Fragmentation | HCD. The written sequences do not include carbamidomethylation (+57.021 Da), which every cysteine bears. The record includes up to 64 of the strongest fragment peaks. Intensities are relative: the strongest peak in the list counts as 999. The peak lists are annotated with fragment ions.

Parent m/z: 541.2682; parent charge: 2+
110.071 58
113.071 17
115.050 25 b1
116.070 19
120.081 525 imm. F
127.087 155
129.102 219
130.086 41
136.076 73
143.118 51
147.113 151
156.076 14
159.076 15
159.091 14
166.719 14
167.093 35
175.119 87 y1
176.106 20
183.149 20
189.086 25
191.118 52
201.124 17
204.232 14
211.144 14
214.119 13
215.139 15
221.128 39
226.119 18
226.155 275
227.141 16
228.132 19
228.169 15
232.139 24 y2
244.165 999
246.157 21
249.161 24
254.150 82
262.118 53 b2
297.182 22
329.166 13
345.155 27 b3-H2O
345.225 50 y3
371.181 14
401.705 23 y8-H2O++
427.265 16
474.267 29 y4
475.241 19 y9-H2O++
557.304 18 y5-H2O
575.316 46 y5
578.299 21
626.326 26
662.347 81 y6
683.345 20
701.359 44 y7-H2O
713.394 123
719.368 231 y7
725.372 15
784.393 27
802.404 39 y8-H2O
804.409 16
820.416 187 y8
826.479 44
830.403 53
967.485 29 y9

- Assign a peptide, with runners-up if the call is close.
  1) [Carbamyl]-AFTGSTEIGR - secure

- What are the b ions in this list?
  b1 and b2.

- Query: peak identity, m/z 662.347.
  m/z 662.347 is labelled y6, which refers to the last 6 residues (STEIGR), charge 1+.